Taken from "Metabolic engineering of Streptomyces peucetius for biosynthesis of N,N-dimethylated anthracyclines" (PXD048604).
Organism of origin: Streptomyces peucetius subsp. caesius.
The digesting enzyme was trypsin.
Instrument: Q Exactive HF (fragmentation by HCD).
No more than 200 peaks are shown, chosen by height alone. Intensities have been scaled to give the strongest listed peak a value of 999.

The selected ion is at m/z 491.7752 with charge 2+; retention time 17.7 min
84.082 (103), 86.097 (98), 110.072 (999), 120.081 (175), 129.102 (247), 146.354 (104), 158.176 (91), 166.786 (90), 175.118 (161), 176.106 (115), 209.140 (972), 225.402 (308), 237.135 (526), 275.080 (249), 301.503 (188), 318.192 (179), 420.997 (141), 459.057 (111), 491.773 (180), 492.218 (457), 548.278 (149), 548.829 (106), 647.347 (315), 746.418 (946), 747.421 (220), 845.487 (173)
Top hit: HVVVSAGGTR
Probability correct: 0.99
Modifications: none; Elemental formula: C41H71N15O13; Error: +0.3 ppm; Share of listed intensity explained: 65%; Bonds covered: 5 of 9; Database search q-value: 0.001; Species: Streptomyces peucetius; Measured neutral mass: 981.536 Da; Order not fixed by the main ion series: S5-T9
Marked peaks:
- 110.072: immonium H
- 175.118: y1
- 209.140: a2
- 237.135: b2
- 318.192: b3-H2O
- 491.773: prec++
- 548.278: y6
- 647.347: y7
- 746.418: y8
- 747.421: y8 M+1
- 845.487: y9